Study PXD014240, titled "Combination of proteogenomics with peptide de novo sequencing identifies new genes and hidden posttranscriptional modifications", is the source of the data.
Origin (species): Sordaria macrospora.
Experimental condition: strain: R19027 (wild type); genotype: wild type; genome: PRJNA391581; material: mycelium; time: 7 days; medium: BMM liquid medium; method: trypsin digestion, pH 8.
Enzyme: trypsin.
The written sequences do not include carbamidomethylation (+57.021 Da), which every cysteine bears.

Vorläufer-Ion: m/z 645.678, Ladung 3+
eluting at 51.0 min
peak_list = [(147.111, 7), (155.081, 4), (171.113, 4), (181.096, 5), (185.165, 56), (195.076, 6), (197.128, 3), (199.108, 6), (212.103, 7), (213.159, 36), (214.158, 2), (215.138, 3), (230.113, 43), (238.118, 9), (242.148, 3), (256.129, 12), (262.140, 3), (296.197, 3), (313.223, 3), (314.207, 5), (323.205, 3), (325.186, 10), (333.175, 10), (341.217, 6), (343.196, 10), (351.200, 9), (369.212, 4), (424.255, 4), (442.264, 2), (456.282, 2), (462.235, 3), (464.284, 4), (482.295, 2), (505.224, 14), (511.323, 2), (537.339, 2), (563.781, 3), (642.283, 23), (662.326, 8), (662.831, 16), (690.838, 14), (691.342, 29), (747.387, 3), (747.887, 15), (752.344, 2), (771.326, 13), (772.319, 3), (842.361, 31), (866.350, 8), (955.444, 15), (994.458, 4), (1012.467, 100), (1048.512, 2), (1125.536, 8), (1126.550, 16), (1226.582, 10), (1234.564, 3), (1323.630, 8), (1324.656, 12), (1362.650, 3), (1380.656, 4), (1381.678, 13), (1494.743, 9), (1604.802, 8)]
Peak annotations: 147.111 y1 | 262.140 y2 | 333.175 y3 | 505.224 y5 | 642.283 y6 | 771.326 y7 | 842.361 y8 | 955.444 y9 | 1012.467 y10 | 1125.536 y11 | 1226.582 y12 | 1323.630 y13 | 662.326 y13++ | 1380.656 y14 | 690.838 y14++ | 747.387 y15++ | 213.159 b2 | 314.207 b3 | 442.264 b4 | 994.458 y10-H2O | 1362.650 y14-H2O | 1604.802 y16-NH3 | 296.197 b3-H2O | 424.255 b4-H2O | 537.339 b5-H2O | 185.165 a2 | 155.081 internal GP | 171.113 internal LG | 181.096 internal PT-H2O | 197.128 internal LT-H2O | 199.108 internal PT | 212.103 internal TQ-H2O | 215.138 internal LT | 230.113 internal TQ | 238.118 internal GPT-H2O | 242.148 internal QL | 256.129 internal GPT | 325.186 internal LTQ-H2O | 343.196 internal LTQ | 369.212 internal LGPT | 456.282 internal LTQL | 482.295 internal PTIGL
Hits:
* VLTQLGPTIGLAEHGDADK - 99%
PTMs: none | Calculated mass: 1934.0109 Da | Matched intensity: 75% | Bonds covered: 16 of 18 | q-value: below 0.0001 | Protein's organism: Sordaria macrospora | Neutral mass: 1934.012 Da